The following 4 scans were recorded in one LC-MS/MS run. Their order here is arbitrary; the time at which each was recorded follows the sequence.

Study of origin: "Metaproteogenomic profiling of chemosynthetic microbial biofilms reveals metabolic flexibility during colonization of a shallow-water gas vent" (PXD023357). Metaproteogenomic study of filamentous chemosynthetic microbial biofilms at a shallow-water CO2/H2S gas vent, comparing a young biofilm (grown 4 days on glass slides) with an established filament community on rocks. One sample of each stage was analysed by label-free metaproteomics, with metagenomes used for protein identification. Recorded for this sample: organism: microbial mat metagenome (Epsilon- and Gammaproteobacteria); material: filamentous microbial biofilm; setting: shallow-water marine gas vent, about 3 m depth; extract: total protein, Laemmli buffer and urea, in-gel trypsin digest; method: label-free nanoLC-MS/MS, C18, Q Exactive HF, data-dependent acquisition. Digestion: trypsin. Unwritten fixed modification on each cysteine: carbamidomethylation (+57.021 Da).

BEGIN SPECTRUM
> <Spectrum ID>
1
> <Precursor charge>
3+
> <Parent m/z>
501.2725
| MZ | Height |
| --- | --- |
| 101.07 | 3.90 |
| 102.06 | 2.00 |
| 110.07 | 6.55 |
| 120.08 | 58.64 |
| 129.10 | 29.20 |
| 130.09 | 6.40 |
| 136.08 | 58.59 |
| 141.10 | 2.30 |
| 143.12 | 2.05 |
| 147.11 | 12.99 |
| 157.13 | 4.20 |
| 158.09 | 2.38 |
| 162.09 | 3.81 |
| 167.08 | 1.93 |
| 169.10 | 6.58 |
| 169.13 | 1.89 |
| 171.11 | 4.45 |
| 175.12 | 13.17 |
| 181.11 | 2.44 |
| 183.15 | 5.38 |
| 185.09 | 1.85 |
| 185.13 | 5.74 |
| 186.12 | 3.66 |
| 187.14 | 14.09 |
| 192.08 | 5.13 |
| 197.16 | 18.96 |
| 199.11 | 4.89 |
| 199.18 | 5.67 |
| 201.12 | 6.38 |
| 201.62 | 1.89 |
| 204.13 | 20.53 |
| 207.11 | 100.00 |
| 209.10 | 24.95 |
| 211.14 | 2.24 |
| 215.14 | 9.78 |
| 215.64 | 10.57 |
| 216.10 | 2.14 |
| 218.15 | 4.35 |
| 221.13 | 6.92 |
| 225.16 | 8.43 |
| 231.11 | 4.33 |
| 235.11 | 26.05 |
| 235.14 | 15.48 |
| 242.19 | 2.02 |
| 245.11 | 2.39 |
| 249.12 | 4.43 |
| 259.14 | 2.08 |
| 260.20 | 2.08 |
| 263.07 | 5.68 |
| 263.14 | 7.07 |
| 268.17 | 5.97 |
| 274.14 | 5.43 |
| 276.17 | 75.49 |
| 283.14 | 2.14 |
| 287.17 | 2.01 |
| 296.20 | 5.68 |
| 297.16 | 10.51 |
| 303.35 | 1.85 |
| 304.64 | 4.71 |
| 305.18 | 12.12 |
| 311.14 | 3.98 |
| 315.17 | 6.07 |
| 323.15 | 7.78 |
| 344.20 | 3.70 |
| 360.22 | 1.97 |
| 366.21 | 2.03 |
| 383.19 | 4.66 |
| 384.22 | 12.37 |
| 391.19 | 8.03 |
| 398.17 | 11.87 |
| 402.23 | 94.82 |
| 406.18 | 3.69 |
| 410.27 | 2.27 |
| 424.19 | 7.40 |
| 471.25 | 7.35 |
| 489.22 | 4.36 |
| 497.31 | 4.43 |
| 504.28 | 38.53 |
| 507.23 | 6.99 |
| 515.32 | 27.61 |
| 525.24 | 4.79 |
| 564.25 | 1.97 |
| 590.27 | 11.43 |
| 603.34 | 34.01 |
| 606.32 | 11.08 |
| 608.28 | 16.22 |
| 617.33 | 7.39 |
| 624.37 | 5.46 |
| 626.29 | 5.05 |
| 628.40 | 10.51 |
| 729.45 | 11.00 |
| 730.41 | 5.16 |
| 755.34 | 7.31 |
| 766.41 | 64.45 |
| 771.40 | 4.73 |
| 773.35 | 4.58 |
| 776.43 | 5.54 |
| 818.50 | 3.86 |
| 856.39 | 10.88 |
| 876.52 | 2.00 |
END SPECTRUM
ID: AHNTTTFTIIPTGK
Confidence: very strong
Matched peaks: y(1) 147.11, y(2) 204.13, y(3) 305.18, y(4) 402.23, y(4)(2+) 201.62, y(5) 515.32, y(6) 628.40, y(7) 729.45, y(8) 876.52, b(2) 209.10, b(3) 323.15, b(4) 424.19, b(5) 525.24, b(6) 626.29, b(7) 773.35, y(1)-18 129.10, y(1)-17 130.09, y(2)-18 186.12, y(3)-18 287.17, y(4)-18 384.22, y(5)-18 497.31, b(4)-18 406.18, b(5)-18 507.23, b(6)-18 608.28, b(6)-18(2+) 304.64, b(7)-18 755.34, b(8)-18 856.39, a(2) 181.11, immonium H 110.07, immonium F 120.08
Elution time: 90.4 minutes

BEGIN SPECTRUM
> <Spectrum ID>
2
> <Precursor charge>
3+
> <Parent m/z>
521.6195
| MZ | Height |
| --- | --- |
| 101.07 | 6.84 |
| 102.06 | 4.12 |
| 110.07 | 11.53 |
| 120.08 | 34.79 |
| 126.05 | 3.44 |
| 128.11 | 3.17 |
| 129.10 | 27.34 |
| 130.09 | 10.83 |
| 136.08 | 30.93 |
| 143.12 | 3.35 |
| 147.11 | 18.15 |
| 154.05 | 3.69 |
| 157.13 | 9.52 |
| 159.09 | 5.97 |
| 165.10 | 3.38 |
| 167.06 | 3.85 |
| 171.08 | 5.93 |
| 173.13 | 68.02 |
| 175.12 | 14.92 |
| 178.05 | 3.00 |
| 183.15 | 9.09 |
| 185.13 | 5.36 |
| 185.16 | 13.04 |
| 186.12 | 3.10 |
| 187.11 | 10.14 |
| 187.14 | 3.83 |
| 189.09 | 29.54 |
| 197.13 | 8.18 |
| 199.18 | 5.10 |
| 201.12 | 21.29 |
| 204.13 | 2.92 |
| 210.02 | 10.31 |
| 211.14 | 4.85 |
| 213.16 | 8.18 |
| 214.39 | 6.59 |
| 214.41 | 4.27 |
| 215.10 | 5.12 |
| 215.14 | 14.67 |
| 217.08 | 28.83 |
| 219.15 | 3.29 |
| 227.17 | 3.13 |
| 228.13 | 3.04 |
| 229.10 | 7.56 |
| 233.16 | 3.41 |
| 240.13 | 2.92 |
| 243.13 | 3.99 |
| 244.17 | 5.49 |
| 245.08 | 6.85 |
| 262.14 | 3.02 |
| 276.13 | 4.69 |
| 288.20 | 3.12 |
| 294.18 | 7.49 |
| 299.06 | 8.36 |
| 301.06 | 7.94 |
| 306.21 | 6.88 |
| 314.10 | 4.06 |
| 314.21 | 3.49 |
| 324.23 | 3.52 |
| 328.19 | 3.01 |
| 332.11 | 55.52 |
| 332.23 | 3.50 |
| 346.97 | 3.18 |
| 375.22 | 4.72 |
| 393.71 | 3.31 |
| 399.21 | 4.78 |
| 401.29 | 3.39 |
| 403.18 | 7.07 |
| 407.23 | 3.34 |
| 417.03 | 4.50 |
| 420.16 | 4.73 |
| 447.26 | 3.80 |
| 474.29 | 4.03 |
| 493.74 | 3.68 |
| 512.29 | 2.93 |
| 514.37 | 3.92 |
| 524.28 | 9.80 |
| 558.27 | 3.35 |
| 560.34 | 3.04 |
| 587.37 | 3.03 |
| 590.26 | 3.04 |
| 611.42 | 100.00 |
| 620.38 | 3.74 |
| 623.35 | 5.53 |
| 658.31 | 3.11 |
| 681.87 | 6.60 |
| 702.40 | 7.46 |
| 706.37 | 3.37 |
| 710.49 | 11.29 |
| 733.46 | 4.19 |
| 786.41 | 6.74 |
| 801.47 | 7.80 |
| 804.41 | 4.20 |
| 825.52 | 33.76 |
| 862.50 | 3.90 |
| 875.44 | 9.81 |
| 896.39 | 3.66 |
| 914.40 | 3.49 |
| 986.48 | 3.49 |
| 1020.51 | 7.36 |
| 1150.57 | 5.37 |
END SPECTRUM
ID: SLLVFQADEIDGKK
Confidence: very strong
Matched peaks: y(1) 147.11, y(3) 332.23, y(4) 447.26, y(7) 804.41, y(8) 875.44, y(10) 1150.57, y(12)(2+) 681.87, b(2) 201.12, b(3) 314.21, b(5) 560.34, y(1)-18 129.10, y(1)-17 130.09, y(9)-17(2+) 493.74, b(9)-17 986.48, a(2) 173.13, immonium Q 101.07, immonium E 102.06, immonium F 120.08
Elution time: 117.8 minutes

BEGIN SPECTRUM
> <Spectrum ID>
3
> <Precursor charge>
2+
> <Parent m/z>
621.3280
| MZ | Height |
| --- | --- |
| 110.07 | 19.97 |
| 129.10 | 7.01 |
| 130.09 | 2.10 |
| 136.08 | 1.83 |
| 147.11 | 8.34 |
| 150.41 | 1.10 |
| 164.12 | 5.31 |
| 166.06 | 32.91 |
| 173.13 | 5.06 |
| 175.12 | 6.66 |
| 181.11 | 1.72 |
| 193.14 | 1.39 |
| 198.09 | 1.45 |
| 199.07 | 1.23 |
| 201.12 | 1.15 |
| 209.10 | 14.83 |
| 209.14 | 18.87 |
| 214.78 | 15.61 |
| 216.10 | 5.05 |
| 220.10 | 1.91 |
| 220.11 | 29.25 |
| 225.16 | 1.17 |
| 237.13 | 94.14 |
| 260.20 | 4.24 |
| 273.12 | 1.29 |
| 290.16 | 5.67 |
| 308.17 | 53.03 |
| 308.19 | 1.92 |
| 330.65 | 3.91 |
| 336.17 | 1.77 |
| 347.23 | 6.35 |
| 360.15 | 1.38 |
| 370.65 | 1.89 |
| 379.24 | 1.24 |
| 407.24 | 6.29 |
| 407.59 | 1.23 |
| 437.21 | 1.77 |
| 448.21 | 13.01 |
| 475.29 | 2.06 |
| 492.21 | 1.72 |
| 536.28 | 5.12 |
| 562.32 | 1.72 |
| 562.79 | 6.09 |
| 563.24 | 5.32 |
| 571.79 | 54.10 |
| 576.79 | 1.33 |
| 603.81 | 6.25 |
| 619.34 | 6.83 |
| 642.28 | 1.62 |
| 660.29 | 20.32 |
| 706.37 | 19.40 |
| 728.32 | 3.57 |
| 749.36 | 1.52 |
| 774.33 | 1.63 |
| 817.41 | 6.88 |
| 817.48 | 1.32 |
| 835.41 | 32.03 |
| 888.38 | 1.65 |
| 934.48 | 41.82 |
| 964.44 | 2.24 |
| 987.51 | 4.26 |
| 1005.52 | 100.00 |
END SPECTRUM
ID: VHAVESGSQSLK
Confidence: very strong
Matched peaks: y(1) 147.11, y(2) 260.20, y(3) 347.23, y(4) 475.29, y(5) 562.32, y(6) 619.34, y(7) 706.37, y(8) 835.41, y(9) 934.48, y(10) 1005.52, y(11)(2+) 571.79, b(2) 237.13, b(3) 308.17, b(4) 407.24, b(5) 536.28, b(9)(2+) 448.21, y(1)-18 129.10, y(1)-17 130.09, y(8)-18 817.41, y(10)-18 987.51, y(11)-18(2+) 562.79, b(3)-18 290.16, b(8)-18 749.36, b(10)-18 964.44, a(2) 209.14, a(4) 379.24, internal-SL-28 173.13, internal-HA-28 181.11, internal-SQ-18 198.09, internal-SL 201.12, internal-HA 209.10, internal-SQ 216.10, internal-GSQ 273.12, internal-SGSQ 360.15, internal-HAVE 437.21, immonium H 110.07
Elution time: 35.1 minutes

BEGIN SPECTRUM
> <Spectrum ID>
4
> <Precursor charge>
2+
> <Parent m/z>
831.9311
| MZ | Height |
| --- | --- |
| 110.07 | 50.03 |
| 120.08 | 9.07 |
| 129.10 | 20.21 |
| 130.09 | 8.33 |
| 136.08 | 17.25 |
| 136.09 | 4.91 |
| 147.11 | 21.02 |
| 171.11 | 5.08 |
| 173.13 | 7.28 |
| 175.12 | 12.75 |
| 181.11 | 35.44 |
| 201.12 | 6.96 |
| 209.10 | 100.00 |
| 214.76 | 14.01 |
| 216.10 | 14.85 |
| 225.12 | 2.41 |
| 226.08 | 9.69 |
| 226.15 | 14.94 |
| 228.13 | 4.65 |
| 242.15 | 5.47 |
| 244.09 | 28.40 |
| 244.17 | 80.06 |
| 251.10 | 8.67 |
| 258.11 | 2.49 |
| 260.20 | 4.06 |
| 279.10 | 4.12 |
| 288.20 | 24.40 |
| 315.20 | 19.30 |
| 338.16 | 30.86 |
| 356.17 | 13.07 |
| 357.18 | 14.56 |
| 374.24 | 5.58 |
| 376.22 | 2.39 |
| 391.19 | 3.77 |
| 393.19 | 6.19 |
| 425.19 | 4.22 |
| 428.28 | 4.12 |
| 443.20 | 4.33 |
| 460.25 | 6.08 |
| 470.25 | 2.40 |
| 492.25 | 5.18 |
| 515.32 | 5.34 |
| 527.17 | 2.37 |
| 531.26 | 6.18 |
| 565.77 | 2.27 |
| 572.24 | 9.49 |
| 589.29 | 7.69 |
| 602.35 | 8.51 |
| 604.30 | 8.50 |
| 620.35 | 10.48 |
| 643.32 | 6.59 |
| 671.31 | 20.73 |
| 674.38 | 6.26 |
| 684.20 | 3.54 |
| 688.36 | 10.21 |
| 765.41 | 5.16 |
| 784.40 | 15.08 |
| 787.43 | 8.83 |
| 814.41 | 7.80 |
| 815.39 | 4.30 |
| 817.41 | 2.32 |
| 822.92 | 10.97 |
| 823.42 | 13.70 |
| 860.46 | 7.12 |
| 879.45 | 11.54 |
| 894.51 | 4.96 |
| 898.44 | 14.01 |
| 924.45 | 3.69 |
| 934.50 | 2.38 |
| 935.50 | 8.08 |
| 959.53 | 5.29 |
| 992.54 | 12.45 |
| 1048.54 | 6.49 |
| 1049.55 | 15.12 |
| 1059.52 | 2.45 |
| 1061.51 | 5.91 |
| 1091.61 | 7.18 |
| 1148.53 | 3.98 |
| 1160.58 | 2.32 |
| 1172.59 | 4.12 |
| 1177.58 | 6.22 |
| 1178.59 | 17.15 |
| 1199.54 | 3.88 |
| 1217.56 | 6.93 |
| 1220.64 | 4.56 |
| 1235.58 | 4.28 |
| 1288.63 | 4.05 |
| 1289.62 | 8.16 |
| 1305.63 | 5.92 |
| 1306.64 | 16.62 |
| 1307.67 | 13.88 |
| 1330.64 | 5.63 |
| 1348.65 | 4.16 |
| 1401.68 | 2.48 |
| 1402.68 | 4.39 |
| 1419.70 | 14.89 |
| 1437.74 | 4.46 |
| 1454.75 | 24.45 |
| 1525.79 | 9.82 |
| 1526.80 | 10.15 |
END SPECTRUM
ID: HAFSEVINYSSLAPK
Confidence: very strong
Matched peaks: y(1) 147.11, y(2) 244.17, y(3) 315.20, y(4) 428.28, y(5) 515.32, y(6) 602.35, y(7) 765.41, y(8) 879.45, y(9) 992.54, y(10) 1091.61, y(11) 1220.64, y(12) 1307.67, y(13) 1454.75, y(14) 1525.79, b(2) 209.10, b(3) 356.17, b(4) 443.20, b(5) 572.24, b(6) 671.31, b(7) 784.40, b(8) 898.44, b(9) 1061.51, b(9)(2+) 531.26, b(10) 1148.53, b(11) 1235.58, b(12) 1348.65, b(13) 1419.70, y(1)-18 129.10, y(1)-17 130.09, y(2)-18 226.15, y(13)-17 1437.74, b(3)-18 338.16, b(4)-18 425.19, b(10)-18(2+) 565.77, b(11)-18 1217.56, b(12)-18 1330.64, b(13)-18 1401.68, a(2) 181.11, a(6) 643.32, precursor-18(2+) 822.92, precursor-17(2+) 823.42, internal-SL-28 173.13, internal-SL 201.12, internal-IN 228.13, internal-YS 251.10, immonium H 110.07, immonium F 120.08, immonium Y 136.08, y(14) 13C 1526.80
Elution time: 115.2 minutes